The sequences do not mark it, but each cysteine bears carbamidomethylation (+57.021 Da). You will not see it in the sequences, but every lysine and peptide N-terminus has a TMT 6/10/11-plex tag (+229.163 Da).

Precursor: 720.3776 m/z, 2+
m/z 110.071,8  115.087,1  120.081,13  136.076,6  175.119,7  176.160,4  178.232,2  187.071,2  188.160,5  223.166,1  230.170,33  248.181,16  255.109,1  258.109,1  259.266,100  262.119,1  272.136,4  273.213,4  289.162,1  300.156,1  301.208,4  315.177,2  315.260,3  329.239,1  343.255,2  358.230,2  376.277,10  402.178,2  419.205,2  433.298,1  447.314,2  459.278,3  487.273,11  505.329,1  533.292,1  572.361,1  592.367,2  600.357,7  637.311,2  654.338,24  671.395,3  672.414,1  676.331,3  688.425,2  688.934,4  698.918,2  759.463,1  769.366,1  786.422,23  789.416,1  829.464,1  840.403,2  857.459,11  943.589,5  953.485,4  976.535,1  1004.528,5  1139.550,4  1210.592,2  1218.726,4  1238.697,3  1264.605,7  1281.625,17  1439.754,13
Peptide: AGEIADAFFNR
Estimated confidence: 0.99
Close rivals: none in contention
Modifications: only the fixed ones | Precursor mass error: -0.1 ppm | Explained intensity: 46% | Bonds covered: 10 of 10 | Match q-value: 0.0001 | From protein: 6-phospho-beta-glucosidase GmuD (gmuD, O05508) | Location: 242-252 | Taxon: Bacillus subtilis | Measured neutral mass: 1438.741 Da
Annotated peaks:
m/z 230.170: whole tag
m/z 654.338: y5+
m/z 786.422: b6+
m/z 1439.754: prec+
m/z 120.081: Imm-F
m/z 857.459: b7+
m/z 487.273: b3+
m/z 600.357: b4+
m/z 175.119: y1+
m/z 1004.528: b8+
m/z 272.136: y2-NH3+
m/z 1139.550: y10+
m/z 273.213: a1+
m/z 301.208: b1+
m/z 953.485: y8+
m/z 671.395: b5+
m/z 459.278: a3+
m/z 840.403: y7+
m/z 419.205: y3-NH3+
m/z 637.311: y5-NH3+
m/z 358.230: b2+
m/z 572.361: a4+
m/z 829.464: a7+
m/z 769.366: y6+
m/z 976.535: a8+
m/z 300.156: int(GEI)
m/z 258.109: int(ADA)
m/z 289.162: y2+

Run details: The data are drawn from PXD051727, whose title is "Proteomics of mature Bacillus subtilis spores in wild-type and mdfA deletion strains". The sample analysed here came from Bacillus subtilis PY79. Conditions of this sample: strain: PY79; material: mature spores; extract: high pH reversed-phase peptide fraction; fraction: 5. Enzyme: trypsin. The peptides were measured on Orbitrap Fusion.